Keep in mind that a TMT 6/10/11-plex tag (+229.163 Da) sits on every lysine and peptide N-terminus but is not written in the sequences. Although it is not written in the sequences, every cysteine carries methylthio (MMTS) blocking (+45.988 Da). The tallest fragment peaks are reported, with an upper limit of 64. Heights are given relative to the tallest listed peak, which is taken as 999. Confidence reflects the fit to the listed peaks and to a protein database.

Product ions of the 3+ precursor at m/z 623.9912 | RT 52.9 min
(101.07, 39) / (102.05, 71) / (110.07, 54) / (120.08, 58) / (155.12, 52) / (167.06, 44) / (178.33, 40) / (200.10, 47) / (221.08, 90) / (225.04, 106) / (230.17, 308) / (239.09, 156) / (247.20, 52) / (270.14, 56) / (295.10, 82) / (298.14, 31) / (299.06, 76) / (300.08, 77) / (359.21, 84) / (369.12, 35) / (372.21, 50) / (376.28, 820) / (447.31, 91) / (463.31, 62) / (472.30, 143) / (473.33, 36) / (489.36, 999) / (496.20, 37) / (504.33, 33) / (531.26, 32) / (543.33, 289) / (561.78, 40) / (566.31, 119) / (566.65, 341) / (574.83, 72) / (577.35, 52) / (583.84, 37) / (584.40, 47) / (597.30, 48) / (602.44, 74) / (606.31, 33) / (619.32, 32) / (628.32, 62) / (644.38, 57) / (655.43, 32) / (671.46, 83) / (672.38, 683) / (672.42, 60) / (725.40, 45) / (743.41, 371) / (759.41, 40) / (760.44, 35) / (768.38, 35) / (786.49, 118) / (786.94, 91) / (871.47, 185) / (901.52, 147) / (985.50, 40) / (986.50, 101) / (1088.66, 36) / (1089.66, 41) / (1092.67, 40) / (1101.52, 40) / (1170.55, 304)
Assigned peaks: {"376.28": "y1 +K", "489.36": "y2 +L", "602.44": "y3 +I", "359.21": "b1 +E", "472.30": "b2 +L", "543.33": "b3 +A", "672.38": "b4 +E", "743.41": "b5 +A", "871.47": "b6 +Q", "986.50": "b7 +D", "1101.52": "b8 +D", "671.46": "y4-H3PO4", "786.49": "y5-H3PO4", "901.52": "y6-H3PO4", "725.40": "b5-H2O", "1170.55": "b9-H3PO4", "644.38": "a4", "200.10": "internal AQ", "101.07": "imm Q", "102.05": "imm E", "230.17": "intact tag"}
Proposed peptide: ELAEAQDDS(+79.97)ILK
Estimated confidence: 0.99
Modifications: phosphorylation on S9
Elemental formula: C72[13C]8H135N16[15N]2O30P
Theoretical neutral mass: 1868.9538 Da
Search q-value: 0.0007
From protein: ATP synthase F(0) complex subunit e, mitochondrial (Atp5me, Q06185)
Location: 60-71
Measured neutral mass: 1868.952 Da

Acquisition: The biological source of the sample is Mus musculus. Recorded for this sample: strain: C57BL/6J; material: quadriceps muscle; extract: TiO2 phosphopeptide enrichment (acetyl-lysine flow-through); sex: female; mixed groups: young, aged, aged + Corylin, pooled reference. Cleaved with trypsin. Acquisition was done on Orbitrap Fusion Lumos.